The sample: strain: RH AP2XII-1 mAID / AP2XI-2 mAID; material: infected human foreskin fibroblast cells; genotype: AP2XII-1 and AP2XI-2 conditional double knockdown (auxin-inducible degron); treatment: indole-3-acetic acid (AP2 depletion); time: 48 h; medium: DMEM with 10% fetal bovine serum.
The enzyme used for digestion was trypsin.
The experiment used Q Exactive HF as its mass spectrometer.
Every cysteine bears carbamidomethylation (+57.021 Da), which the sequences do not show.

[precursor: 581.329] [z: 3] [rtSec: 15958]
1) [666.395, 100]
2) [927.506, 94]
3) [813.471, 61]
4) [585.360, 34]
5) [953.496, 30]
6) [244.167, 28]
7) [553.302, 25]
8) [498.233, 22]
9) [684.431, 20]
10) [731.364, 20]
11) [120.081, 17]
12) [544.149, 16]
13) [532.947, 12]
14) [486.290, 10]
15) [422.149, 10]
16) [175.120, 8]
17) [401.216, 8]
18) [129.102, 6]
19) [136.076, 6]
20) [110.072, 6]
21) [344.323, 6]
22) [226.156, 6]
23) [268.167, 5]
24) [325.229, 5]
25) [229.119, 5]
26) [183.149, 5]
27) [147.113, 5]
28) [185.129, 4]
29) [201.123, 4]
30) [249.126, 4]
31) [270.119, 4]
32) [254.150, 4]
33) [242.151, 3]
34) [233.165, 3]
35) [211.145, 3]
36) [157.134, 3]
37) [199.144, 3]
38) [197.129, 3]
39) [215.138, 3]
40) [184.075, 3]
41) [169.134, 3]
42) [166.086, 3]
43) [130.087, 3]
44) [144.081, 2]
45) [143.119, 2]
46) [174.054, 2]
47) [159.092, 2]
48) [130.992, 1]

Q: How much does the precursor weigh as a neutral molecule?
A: Multiplying (m/z − 1.00728) by 3 gives a neutral mass of 1740.965 Da.

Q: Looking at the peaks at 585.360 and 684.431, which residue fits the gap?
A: Gap: 99.071 | Match: valine (V) | Residue mass: 99.068

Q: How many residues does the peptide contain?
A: 15 residues long.

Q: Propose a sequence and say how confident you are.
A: DARPLLFNMVVEIPK
Probability: 0.99

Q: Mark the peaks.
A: imm F at 120.08, y1-H2O at 129.10, y1-NH3 at 130.09, y1 at 147.11, internal PL-CO at 183.15, internal VV at 199.14, internal VE-CO at 201.12, internal PL at 211.15, y2-H2O at 226.16, internal VE at 229.12, y2 at 244.17, y4 at 486.29, b5 at 553.30, y5 at 585.36, b6 at 666.40, y6 at 684.43, b7 at 813.47, b8 at 927.51

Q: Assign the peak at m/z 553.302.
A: You are looking at b5 at m/z 553.302, which corresponds to the first 5 residues (DARPL), charge 1+.

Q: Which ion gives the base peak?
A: Peak at m/z 666.395, assigned b6: the first 6 residues (DARPLL), charge 1+.

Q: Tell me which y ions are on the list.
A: y1, y2, y4, y5 and y6.